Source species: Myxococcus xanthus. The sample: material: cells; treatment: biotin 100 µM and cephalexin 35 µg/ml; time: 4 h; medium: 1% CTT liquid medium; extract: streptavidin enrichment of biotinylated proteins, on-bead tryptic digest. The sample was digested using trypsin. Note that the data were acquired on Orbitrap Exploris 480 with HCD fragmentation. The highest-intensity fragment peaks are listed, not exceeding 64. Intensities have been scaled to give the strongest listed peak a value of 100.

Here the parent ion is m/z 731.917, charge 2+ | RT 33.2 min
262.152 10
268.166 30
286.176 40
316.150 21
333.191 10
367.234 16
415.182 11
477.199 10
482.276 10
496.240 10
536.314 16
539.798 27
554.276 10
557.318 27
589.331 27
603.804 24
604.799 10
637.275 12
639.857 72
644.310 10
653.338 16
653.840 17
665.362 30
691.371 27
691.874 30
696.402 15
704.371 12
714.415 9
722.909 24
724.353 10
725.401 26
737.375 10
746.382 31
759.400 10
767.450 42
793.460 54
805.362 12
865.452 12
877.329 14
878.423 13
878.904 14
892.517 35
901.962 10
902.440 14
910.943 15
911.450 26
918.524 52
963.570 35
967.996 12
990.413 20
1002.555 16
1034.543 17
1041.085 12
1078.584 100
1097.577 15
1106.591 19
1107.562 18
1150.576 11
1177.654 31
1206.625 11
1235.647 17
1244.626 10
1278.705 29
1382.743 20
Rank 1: ALTVDAVKEFLTR (confidence 99%)
Modifications: none | Chemical formula: C66H111N17O20 | Theoretical neutral mass: 1461.8191 Da | Share of listed intensity explained: 45% | Bonds covered: 9 of 12 | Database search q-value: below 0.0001 | From protein: Teichoic acid biosynthesis protein (MXAN_1404, Q1DCG2) | Position in protein: 309-321 | Species: Myxococcus xanthus | Measured neutral mass: 1461.819 Da
Annotation:
1078.584 y9
639.857 y11^2
793.460 y6
286.176 b3
963.570 y8
892.517 y7
1177.654 y10
665.362 y5
268.166 b3-H2O
1278.705 y11
589.331 y10^2
539.798 y9^2
722.909 prec-H2O^2
316.150 int TVD
536.314 y4
367.234 b4-H2O
696.402 y12^2
482.276 y8^2